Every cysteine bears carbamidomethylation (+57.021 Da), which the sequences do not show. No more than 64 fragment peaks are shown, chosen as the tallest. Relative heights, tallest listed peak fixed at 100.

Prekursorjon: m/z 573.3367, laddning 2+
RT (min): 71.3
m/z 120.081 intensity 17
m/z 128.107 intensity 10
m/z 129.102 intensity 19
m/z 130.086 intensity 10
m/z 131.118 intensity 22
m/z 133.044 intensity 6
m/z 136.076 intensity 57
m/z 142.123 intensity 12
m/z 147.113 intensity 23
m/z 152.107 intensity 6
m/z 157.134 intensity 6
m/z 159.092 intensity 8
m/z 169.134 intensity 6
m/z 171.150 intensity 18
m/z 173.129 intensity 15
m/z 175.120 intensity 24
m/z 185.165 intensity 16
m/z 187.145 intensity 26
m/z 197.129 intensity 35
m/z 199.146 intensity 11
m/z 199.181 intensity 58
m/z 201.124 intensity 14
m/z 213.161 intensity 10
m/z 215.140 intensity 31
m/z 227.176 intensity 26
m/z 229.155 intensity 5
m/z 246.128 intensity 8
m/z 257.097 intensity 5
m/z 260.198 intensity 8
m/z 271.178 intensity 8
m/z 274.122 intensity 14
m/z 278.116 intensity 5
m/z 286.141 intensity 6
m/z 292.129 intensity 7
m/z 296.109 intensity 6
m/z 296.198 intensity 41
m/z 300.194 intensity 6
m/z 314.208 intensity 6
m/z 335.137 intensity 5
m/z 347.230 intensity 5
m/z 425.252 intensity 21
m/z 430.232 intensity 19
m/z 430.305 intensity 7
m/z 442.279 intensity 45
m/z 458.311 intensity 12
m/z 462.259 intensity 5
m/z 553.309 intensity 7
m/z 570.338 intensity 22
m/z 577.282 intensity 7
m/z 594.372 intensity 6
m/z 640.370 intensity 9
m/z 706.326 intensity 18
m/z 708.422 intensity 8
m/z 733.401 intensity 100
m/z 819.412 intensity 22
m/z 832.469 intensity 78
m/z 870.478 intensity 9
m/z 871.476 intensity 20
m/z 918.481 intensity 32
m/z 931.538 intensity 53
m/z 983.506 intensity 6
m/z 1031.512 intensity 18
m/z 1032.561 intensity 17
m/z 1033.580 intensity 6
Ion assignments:
175.120  y1 +R
442.279  y4 +PGL
570.338  y5 +Q
733.401  y6 +Y
832.469  y7 +V
931.538  y8 +V
215.140  b2 +LT
314.208  b3 +V
271.178  y2-17
425.252  y4-17
553.309  y5-17
197.129  b2-18
296.198  b3-18
187.145  a2
171.150  int(VV-28)
173.129  int(TV-28)
199.146  int(VV)
201.124  int(TV)
292.129  int(YQ)
300.194  int(TVV)
136.076  Imm-Y
Leading candidate: LTVVYQPGLR (very strong)
PTMs: none; Molecular formula: C53H88N14O14; Calculated mass: 1144.6604 Da; Share of listed intensity explained: 53%; Cleavages seen: 6 of 9; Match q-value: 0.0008; Protein match: Metalloendopeptidase (A0A8R2QTP8); Location: 733-742; Protein's organism: Bombyx mori

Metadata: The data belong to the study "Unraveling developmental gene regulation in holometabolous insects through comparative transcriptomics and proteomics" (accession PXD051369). The sample derives from Bombyx mori. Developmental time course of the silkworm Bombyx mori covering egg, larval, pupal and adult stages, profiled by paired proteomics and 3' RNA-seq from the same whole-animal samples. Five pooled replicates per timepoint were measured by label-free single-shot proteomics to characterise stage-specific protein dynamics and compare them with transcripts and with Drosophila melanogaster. Sample details: material: whole animal; time: pupa, day 3 post-pupation; stage: pupa. Enzyme used for proteolysis: trypsin. Tandem mass spectra were obtained on Orbitrap Exploris 480 by means of HCD fragmentation.